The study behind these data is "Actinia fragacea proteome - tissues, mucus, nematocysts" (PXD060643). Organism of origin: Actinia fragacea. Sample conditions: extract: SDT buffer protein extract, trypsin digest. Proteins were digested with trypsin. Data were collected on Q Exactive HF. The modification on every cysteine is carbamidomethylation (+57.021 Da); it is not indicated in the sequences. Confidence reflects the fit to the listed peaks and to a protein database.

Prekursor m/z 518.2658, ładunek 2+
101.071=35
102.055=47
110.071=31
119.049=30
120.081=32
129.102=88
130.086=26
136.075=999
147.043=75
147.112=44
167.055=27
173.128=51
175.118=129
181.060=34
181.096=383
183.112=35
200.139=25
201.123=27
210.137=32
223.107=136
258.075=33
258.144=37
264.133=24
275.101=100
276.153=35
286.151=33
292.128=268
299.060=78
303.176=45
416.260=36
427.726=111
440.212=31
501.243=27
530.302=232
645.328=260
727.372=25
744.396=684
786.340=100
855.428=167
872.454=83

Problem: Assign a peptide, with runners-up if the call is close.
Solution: {"YQVDNLQR": "confident, 99%"}

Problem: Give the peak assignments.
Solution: Imm-Q at 101.071, Imm-Y at 136.075, y_1 at 175.118, a_2 at 264.133, b_2-NH3 at 275.101, y_2-NH3 at 286.151, b_2 at 292.128, y_2 at 303.176, y_3 at 416.260, y_7-H2O^2+ at 427.726, y_4 at 530.302, y_5 at 645.328, y_6-NH3 at 727.372, y_6 at 744.396, y_7-NH3 at 855.428, y_7 at 872.454